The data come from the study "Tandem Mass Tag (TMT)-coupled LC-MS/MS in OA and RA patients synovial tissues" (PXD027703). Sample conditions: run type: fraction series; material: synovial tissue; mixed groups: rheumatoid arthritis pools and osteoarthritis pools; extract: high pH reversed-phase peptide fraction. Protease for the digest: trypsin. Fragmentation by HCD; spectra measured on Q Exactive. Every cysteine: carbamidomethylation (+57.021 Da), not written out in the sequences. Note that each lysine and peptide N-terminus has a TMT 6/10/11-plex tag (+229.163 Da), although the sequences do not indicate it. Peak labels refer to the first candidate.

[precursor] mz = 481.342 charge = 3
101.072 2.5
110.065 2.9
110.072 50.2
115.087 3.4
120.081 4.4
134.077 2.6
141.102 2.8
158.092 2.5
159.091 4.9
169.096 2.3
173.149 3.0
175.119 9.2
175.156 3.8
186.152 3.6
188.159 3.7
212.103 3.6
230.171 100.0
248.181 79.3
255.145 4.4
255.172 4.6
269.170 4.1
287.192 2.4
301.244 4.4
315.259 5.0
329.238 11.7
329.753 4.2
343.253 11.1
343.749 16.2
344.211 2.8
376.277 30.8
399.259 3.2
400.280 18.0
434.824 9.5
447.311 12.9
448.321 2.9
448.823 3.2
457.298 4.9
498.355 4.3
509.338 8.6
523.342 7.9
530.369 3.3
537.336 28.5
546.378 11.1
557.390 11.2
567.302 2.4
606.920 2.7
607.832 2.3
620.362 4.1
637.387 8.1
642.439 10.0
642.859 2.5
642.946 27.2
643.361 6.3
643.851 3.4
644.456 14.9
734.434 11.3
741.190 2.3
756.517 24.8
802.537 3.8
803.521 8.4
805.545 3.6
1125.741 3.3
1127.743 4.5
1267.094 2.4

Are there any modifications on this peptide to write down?
No, none.

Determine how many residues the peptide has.
7 amino acid residues.

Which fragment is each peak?
376.28: y1, 447.31: y2, 546.38: y3, 756.52: y5, 557.39: y6(2+), 329.24: b1, 343.75: b2(2+), 448.82: b4(2+), 498.36: b5(2+), 642.44: y4-NH3, 301.24: a1, 230.17: intact tag

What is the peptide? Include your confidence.
VKPIVAK, probability 98%

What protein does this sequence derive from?
Stalled ribosome sensor GCN1 (GCN1, Q92616), residues 1337 to 1343.